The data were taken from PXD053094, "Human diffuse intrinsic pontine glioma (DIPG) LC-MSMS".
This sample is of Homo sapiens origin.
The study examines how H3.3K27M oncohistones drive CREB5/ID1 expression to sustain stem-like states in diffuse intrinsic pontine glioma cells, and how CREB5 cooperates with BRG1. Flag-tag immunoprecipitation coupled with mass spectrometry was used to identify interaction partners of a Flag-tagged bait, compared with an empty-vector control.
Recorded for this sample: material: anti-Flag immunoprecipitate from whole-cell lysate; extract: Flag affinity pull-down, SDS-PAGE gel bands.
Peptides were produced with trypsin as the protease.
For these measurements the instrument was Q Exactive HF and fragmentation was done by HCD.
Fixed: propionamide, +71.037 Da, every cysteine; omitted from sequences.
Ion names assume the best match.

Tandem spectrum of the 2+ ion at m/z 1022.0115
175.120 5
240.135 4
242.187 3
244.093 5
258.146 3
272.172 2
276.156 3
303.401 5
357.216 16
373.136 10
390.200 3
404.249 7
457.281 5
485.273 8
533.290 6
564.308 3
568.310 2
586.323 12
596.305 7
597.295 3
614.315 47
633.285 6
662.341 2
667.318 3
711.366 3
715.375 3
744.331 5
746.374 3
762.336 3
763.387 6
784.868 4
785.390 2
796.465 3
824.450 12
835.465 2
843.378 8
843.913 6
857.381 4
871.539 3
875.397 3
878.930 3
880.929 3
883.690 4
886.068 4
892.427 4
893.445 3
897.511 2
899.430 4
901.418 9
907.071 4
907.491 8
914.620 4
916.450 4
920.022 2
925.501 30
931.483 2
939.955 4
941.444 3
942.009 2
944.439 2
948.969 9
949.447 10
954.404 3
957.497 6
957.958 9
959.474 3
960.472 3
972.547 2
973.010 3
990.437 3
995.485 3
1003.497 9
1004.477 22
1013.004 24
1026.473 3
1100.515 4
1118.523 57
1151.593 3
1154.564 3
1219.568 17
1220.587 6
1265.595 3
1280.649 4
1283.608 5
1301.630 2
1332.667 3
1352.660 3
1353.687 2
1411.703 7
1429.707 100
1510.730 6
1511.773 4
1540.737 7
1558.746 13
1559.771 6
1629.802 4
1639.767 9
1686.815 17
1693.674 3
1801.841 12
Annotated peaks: 1429.707 = y12, 1118.523 = y9, 614.315 = b6, 925.501 = b9, 1013.004 = p-H2O++, 1219.568 = y10, 1686.815 = y15, 357.216 = b3, 1558.746 = y13, 586.323 = a6, 824.450 = b8, 1801.841 = y16, 949.447 = y17-NH3++, 373.136 = DGAE internal, 948.969 = b17++, 1639.767 = b15, 901.418 = y16++, 957.958 = y17++, 907.491 = b9-H2O, 485.273 = b5, 1540.737 = y13-H2O, 404.249 = y3, 1411.703 = y12-H2O, 596.305 = b6-H2O, 1510.730 = b14, 763.387 = y6, 533.290 = y4, 843.913 = y15++, 244.093 = DGA internal, 457.281 = a5, 892.427 = y7, 939.955 = b17-H2O++, 1280.649 = b12, 1100.515 = y9-H2O, 1629.802 = y14, 1151.593 = b11, 711.366 = b7, 1332.667 = y11, 597.295 = b6-NH3, 258.146 = y2-H2O, 875.397 = y7-NH3, 242.187 = b2, 276.156 = y2, 897.511 = a9, 662.341 = y5
Peptide: KIDGAEPLTPEETEEKEK [very high, 99%]
PTMs: none; Source protein: SWI/SNF-related matrix-associated actin-dependent regulator of chromatin subfamily A member 1 (SMARCA1, P28370); Position in protein: 822-839; Measured neutral mass: 2042.008 Da; Order not shown by the fragments: P10-E11